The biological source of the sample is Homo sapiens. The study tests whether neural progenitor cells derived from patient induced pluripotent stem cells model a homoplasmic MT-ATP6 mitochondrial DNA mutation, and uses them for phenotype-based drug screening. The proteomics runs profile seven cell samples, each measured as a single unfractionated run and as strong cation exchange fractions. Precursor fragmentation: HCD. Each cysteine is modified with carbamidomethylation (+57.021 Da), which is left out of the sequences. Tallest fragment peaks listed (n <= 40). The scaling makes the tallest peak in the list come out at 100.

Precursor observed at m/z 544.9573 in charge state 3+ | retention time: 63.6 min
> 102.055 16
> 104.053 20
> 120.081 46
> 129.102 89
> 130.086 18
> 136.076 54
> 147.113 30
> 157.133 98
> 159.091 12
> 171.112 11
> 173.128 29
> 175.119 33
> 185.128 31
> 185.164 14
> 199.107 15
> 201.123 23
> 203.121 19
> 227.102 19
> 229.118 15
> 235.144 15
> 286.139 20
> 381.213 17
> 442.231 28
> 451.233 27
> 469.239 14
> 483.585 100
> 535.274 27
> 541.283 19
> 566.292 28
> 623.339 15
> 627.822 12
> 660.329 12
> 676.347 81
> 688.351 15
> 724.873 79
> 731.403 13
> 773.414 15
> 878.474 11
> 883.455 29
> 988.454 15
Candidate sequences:
1. ALPPEGGKPYLESFK, firm
Molecular formula: C77H117N17O22
Calculated mass: 1631.8559 Da
Precursor error: -3.6 ppm
Intensity explained: 72%
Source protein: Reticulon-4 (RTN4, Q9NQC3)
Measured neutral mass: 1631.850 Da
Stretches of unproven order: A1-L2, E5-K8, P9-Y10, L11-E12, S13-F14
Annotation:
* 102.055 = E immonium
* 120.081 = F immonium
* 129.102 = y1-H2O
* 130.086 = y1-NH3
* 136.076 = Y immonium
* 147.113 = y1
* 157.133 = a2
* 185.128 = b2
* 199.107 = internal PE-CO
* 227.102 = internal PE
* 381.213 = y3
* 442.231 = y7²⁺
* 451.233 = y12³⁺
* 469.239 = internal PEGGK
* 483.585 = y13³⁺
* 566.292 = internal PPEGGK
* 623.339 = y5
* 627.822 = y11²⁺
* 676.347 = y12²⁺
* 724.873 = y13²⁺
* 883.455 = y7